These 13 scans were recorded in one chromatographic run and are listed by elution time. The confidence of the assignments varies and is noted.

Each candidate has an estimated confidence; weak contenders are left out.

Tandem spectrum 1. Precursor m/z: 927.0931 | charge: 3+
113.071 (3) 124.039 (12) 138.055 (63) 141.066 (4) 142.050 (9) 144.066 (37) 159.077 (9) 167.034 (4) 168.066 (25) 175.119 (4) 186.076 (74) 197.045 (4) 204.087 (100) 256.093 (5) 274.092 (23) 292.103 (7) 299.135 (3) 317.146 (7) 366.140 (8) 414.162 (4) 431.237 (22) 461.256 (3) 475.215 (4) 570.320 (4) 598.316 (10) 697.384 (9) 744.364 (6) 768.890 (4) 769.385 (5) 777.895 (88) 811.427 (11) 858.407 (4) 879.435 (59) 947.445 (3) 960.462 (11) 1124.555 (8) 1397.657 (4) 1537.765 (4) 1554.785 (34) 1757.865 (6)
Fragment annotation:
175.12,y1 +R
431.24,y4 +ANA
744.36,y7 +PTD
858.41,y8 +N
461.26,b3 +[TMT6plex]-GSS
598.32,b4 +H
697.38,b5 +V
811.43,b6 +N
1124.56,b9 +PTD
570.32,a4
138.06,HexNAc fragment
144.07,HexNAc fragment
168.07,HexNAc-2H2O
186.08,HexNAc-H2O
204.09,HexNAc
274.09,NeuAc-H2O
292.10,NeuAc
366.14,HexHexNAc
777.90,Y0²⁺
879.44,Y1²⁺
1554.79,Y0
1757.87,Y1
Proposed sequence: [TMT6plex]-GSSHVNPTDANAR with O-linked sugar of composition HexNAc3Hex2NeuAc1 (+1224.439 Da) (unlocalised)
Estimated confidence: 90%

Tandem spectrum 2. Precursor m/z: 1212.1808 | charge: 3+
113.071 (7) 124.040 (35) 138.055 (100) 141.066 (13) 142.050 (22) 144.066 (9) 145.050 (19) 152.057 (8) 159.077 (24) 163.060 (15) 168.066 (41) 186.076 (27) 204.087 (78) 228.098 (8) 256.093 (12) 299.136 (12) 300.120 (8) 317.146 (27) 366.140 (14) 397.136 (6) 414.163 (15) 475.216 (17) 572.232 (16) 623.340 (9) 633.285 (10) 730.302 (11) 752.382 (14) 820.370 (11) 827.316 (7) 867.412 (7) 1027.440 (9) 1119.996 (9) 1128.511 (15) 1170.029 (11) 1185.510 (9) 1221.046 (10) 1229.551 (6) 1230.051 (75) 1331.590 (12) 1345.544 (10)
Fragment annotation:
623.34,y3 +SC[Carbamidomethyl]K[TMT6plex]
752.38,y4 +E
867.41,y5 +D
1027.44,y6 +C[Carbamidomethyl]
1185.51,y8 +SA
1345.54,y9 +C[Carbamidomethyl]
138.06,HexNAc fragment
144.07,HexNAc fragment
168.07,HexNAc-2H2O
186.08,HexNAc-H2O
204.09,HexNAc
366.14,HexHexNAc
820.37,Y1³⁺
1128.51,Y0²⁺
1230.05,Y1²⁺
1331.59,Y2²⁺
141.07,int(SA-H2O)
159.08,int(SA)
Proposed sequence: [TMT6plex]-NETHSIC[Carbamidomethyl]SAC[Carbamidomethyl]DESC[Carbamidomethyl]K[TMT6plex] with an N-glycan of about 1379 Da, composition not settled
Estimated confidence: 90%

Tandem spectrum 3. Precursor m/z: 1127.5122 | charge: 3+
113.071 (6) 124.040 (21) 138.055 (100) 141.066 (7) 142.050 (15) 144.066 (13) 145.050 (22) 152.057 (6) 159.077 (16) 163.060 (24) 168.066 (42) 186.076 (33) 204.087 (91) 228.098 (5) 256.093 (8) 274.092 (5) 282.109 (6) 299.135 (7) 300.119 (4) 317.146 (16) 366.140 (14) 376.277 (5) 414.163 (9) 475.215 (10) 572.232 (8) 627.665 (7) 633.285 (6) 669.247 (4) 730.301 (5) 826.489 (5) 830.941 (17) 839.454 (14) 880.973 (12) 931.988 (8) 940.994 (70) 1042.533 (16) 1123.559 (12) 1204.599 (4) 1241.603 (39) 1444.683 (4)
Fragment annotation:
376.28,y1 +K[TMT6plex]
826.49,y5
138.06,HexNAc fragment
144.07,HexNAc fragment
168.07,HexNAc-2H2O
186.08,HexNAc-H2O
204.09,HexNAc
366.14,HexHexNAc
627.67,Y1³⁺
839.45,Y0²⁺
940.99,Y1²⁺
1042.53,Y2²⁺
1123.56,Y3²⁺
1204.60,Y4²⁺
Proposed sequence: [TMT6plex]-ENQNHSYSLK[TMT6plex], glycosylated (about 1703 Da of glycan, composition uncertain)
Estimated confidence: 90%

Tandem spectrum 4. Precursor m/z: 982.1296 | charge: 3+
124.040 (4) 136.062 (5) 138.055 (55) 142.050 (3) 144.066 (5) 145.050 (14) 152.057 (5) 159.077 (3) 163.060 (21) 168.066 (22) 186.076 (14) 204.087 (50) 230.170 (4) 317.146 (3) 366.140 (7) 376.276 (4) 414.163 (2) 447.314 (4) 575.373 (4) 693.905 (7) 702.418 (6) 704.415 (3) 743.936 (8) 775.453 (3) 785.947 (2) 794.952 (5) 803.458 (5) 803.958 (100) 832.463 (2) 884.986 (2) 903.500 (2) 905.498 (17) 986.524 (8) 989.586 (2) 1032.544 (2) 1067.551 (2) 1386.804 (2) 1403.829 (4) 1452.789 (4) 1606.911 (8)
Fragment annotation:
376.28,y1 +K[TMT6plex]
447.31,y2 +A
575.37,y3 +Q
704.42,y4 +E
775.45,y5 +A
989.59,y7 +TL
138.06,HexNAc fragment
144.07,HexNAc fragment
168.07,HexNAc-2H2O
186.08,HexNAc-H2O
204.09,HexNAc
366.14,HexHexNAc
702.42,Y0²⁺
803.96,Y1²⁺
905.50,Y2²⁺
986.52,Y3²⁺
1067.55,Y4²⁺
1403.83,Y0
1606.91,Y1
230.17,tag ion
Proposed sequence: [TMT6plex]-N[Glycan:HexNAc2Hex7]ATLAEQAK[TMT6plex]
Estimated confidence: 90%
Theoretical neutral mass: 2943.3471 Da | Mass error: +6.7 ppm | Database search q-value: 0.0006

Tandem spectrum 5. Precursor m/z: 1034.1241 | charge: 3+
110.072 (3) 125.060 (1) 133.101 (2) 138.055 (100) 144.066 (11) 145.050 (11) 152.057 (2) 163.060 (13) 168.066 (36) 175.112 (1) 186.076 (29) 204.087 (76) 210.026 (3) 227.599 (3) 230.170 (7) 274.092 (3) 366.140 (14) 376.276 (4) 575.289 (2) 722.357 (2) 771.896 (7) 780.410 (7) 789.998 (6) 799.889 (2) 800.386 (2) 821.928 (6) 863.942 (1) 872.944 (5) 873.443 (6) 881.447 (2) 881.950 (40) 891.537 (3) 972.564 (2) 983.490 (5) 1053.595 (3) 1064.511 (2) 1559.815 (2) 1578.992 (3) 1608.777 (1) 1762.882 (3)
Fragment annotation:
376.28,y1 +K[TMT6plex]
575.29,b3 +[TMT6plex]-SEE
722.36,b4 +F
138.06,HexNAc fragment
144.07,HexNAc fragment
168.07,HexNAc-2H2O
186.08,HexNAc-H2O
204.09,HexNAc
366.14,HexHexNAc
780.41,Y0²⁺
881.95,Y1²⁺
983.49,Y2²⁺
1064.51,Y3²⁺
1559.82,Y0
1762.88,Y1
230.17,tag ion
Proposed sequence: [TMT6plex]-SEEFSNFNK[TMT6plex] plus an N-glycan near 1541 Da; its composition is open
Estimated confidence: 90%

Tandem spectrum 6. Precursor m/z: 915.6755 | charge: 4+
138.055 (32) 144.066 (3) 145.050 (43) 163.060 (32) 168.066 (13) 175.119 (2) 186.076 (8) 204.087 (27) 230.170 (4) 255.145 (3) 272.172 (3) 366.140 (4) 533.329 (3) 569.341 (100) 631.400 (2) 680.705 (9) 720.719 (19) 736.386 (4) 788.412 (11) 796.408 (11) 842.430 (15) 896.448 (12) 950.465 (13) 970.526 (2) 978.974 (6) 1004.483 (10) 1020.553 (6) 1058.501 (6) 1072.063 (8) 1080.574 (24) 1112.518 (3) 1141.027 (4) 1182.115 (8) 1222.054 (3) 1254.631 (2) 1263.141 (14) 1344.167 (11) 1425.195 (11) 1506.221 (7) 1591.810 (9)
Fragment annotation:
175.12,y1 +R
272.17,y2 +P
569.34,y5 +PSL
533.33,b3 +[TMT6plex]-FGV
255.15,y2-NH3
138.06,HexNAc fragment
144.07,HexNAc fragment
168.07,HexNAc-2H2O
186.08,HexNAc-H2O
204.09,HexNAc
366.14,HexHexNAc
720.72,Y1³⁺
788.41,Y2³⁺
842.43,Y3³⁺
896.45,Y4³⁺
950.47,Y5³⁺
1080.57,Y1²⁺
1182.12,Y2²⁺
1263.14,Y3²⁺
1344.17,Y4²⁺
1425.20,Y5²⁺
230.17,tag ion
Proposed sequence: [TMT6plex]-FGVHFVNRSDPSLPR with an N-glycan of about 1703 Da, composition not settled
Estimated confidence: 90%

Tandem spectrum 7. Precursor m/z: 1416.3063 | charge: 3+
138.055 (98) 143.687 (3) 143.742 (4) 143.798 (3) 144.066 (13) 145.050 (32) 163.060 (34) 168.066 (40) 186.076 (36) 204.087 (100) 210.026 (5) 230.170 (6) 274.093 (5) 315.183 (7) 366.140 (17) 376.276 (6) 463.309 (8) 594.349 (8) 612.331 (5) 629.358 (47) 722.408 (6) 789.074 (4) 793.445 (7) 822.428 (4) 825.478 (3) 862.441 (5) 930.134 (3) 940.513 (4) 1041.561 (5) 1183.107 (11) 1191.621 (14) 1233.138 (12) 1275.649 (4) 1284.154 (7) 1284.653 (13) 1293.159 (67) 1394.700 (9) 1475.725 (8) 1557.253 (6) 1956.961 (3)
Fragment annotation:
376.28,y1 +K[TMT6plex]
463.31,y2 +S
594.35,y3 +M
722.41,y4 +Q
793.45,y5 +A
940.51,y6 +F
1041.56,y7 +T
1284.65,y9 +NE
629.36,b3 +[TMT6plex]-RQD
315.18,b3²⁺
825.48,b5 +PV
612.33,b3-NH3
138.06,HexNAc fragment
144.07,HexNAc fragment
168.07,HexNAc-2H2O
186.08,HexNAc-H2O
204.09,HexNAc
366.14,HexHexNAc
862.44,Y1³⁺
930.13,Y2³⁺
1191.62,Y0²⁺
1293.16,Y1²⁺
1394.70,Y2²⁺
1475.73,Y3²⁺
230.17,tag ion
Proposed sequence: [TMT6plex]-RQDPVSWNETFAQMSK[TMT6plex] with an N-glycan of about 1865 Da, composition not settled
Estimated confidence: 90%

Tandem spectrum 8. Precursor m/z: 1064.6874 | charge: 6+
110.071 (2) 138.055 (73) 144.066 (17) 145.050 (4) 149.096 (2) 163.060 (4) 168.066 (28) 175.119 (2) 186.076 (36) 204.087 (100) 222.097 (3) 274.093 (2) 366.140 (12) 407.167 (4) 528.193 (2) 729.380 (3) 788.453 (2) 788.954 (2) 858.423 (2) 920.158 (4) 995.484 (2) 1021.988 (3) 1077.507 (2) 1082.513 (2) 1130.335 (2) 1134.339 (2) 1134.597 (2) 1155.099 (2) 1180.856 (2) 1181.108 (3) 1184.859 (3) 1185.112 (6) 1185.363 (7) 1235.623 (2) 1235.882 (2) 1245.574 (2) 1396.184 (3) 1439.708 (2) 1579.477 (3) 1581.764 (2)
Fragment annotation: none made
Proposed sequence: none found

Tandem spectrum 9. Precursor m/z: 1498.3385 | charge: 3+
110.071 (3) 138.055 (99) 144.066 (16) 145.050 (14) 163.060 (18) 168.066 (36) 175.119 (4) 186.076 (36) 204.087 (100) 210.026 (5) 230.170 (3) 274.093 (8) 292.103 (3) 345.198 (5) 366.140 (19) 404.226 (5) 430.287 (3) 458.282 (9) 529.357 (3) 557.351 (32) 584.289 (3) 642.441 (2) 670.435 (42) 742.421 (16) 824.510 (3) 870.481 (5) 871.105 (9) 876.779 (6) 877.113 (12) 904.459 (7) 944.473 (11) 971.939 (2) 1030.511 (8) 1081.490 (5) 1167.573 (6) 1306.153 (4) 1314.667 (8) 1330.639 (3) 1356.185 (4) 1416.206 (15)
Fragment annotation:
175.12,y1 +R
404.23,y3 +TQ
742.42,y6 +PQI
870.48,y7 +Q
1030.51,y8 +C[Carbamidomethyl]
1167.57,y9 +H
584.29,y9²⁺
1330.64,y10 +Y
345.20,b1 +[TMT6plex]-D
458.28,b2 +L
557.35,b3 +V
670.44,b4 +I
824.51,b6 +PG
430.29,a2
529.36,a3
642.44,a4
138.06,HexNAc fragment
144.07,HexNAc fragment
168.07,HexNAc-2H2O
186.08,HexNAc-H2O
204.09,HexNAc
366.14,HexHexNAc
876.78,Y0³⁺
944.47,Y1³⁺
1314.67,Y0²⁺
1416.21,Y1²⁺
110.07,imm. H
230.17,tag ion
877.11,Y0³⁺+i
Proposed sequence: [TMT6plex]-DLVIPGWNSSYHC[Carbamidomethyl]QPQITQR plus an N-glycan near 1865 Da; its composition is open
Estimated confidence: 90%

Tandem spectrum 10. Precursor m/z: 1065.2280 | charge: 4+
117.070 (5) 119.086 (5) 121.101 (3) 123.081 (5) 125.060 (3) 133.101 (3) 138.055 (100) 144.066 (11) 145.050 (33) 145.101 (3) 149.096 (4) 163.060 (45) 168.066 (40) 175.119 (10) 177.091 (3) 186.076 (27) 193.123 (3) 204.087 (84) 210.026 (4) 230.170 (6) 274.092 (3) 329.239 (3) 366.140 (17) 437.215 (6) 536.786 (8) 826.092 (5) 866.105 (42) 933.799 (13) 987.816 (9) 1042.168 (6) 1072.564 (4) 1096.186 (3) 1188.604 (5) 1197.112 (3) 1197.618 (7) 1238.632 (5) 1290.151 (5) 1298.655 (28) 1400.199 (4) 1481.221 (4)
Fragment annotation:
175.12,y1 +R
437.22,y3 +FD
1072.56,y6 +YK[TMT6plex]D
536.79,y6²⁺
329.24,b1 +[TMT6plex]-V
138.06,HexNAc fragment
144.07,HexNAc fragment
168.07,HexNAc-2H2O
186.08,HexNAc-H2O
204.09,HexNAc
366.14,HexHexNAc
866.11,Y1³⁺
933.80,Y2³⁺
987.82,Y3³⁺
1197.11,Y0²⁺
1298.66,Y1²⁺
1400.20,Y2²⁺
1481.22,Y3²⁺
230.17,tag ion
1197.62,Y0²⁺+i
Proposed sequence: [TMT6plex]-VWNSTFIEDYK[TMT6plex]DFDR plus an N-glycan near 1865 Da; its composition is open
Estimated confidence: 90%

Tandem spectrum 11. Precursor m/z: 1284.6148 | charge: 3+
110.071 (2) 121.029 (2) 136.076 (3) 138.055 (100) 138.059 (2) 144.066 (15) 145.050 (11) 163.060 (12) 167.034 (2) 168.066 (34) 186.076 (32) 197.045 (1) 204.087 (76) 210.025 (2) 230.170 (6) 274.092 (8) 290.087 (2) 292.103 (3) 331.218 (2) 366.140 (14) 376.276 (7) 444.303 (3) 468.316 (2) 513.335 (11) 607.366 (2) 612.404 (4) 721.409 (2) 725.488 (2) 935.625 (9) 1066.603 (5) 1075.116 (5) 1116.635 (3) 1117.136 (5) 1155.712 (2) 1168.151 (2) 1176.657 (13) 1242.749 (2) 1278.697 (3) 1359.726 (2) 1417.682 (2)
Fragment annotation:
376.28,y1 +K[TMT6plex]
513.34,y2 +H
612.40,y3 +V
725.49,y4 +L
935.63,y6 +PL
468.32,y6²⁺
1155.71,y8 +GY
1242.75,y9 +S
331.22,b1 +[TMT6plex]-T
444.30,b2 +I
607.37,b3 +Y
721.41,b4 +N
138.06,HexNAc fragment
144.07,HexNAc fragment
168.07,HexNAc-2H2O
186.08,HexNAc-H2O
204.09,HexNAc
366.14,HexHexNAc
1075.12,Y0²⁺
1176.66,Y1²⁺
110.07,imm. H
136.08,imm. Y
230.17,tag ion
Proposed sequence: [TMT6plex]-TIYNWSGYPLLVHK[TMT6plex], glycosylated (about 1703 Da of glycan, composition uncertain)
Estimated confidence: 90%

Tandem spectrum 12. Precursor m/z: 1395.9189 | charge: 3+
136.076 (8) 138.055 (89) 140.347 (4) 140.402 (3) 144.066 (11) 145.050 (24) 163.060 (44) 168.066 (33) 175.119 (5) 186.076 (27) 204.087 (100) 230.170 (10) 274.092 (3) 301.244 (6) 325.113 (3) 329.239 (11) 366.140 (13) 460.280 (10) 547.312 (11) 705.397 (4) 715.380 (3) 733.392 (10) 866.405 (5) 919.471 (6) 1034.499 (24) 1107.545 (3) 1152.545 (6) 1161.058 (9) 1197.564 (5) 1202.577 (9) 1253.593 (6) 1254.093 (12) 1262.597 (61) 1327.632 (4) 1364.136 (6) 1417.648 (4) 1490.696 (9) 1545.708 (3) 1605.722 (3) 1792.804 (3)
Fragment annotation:
175.12,y1 +R
329.24,b1 +[TMT6plex]-V
460.28,b2 +M
547.31,b3 +S
733.39,b4 +W
919.47,b5 +W
1034.50,b6 +D
1197.56,b7 +Y
1417.65,b9 +GY
1545.71,b10 +Q
715.38,b4-H2O
301.24,a1
705.40,a4
138.06,HexNAc fragment
144.07,HexNAc fragment
168.07,HexNAc-2H2O
186.08,HexNAc-H2O
204.09,HexNAc
366.14,HexHexNAc
1161.06,Y0²⁺
1262.60,Y1²⁺
1364.14,Y2²⁺
136.08,imm. Y
230.17,tag ion
Proposed sequence: [TMT6plex]-VMSWWDYGYQITAMANR carrying about 1865 Da of N-glycan of unsettled composition
Estimated confidence: 90%

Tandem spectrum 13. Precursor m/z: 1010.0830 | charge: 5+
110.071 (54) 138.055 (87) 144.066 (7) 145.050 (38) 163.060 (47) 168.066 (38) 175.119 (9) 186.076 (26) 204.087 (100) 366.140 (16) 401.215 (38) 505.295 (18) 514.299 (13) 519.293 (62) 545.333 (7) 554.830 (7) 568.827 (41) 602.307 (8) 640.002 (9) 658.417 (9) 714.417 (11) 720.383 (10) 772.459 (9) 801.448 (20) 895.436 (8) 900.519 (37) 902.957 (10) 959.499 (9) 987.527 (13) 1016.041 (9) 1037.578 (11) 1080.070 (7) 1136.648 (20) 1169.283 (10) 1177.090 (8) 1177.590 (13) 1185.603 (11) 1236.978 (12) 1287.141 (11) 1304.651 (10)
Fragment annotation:
175.12,y1 +R
401.22,y3 +PE
514.30,y4 +L
714.42,y6 +SL
801.45,y7 +S
987.53,y8 +W
1185.60,y20²⁺
545.33,b3 +[TMT6plex]-AML
658.42,b4 +L
772.46,b5 +N
900.52,b6 +Q
1037.58,b7 +H
519.29,b7²⁺
1136.65,b8 +V
568.83,b8²⁺
902.96,b14²⁺
602.31,b14³⁺
959.50,b15²⁺ +L
640.00,b15³⁺
1016.04,b16²⁺ +L
1080.07,b17²⁺ +Q
720.38,b17³⁺
1177.09,y20-NH3²⁺
138.06,HexNAc fragment
144.07,HexNAc fragment
168.07,HexNAc-2H2O
186.08,HexNAc-H2O
204.09,HexNAc
366.14,HexHexNAc
1169.28,Y0³⁺
1236.98,Y1³⁺
110.07,imm. H
1177.59,y20-NH3²⁺+i
Proposed sequence: [TMT6plex]-AMLLNQHVPMESSHLLQFVN[Glycan:HexNAc2Hex7]WSSLLPER
Estimated confidence: 90%
Theoretical neutral mass: 5045.3498 Da | Mass error: +5.7 ppm | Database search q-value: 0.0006

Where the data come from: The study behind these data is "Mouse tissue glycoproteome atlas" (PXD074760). Species sampled: Mus musculus. Conditions of this sample: strain: C57BL/6N; material: small intestine; extract: glycopeptide enriched (ZIC-HILIC); sex: 5 male and 5 female mice plus pooled reference in one TMT set. Proteins were subjected to digestion with trypsin. Setup: Orbitrap Exploris 240, HCD.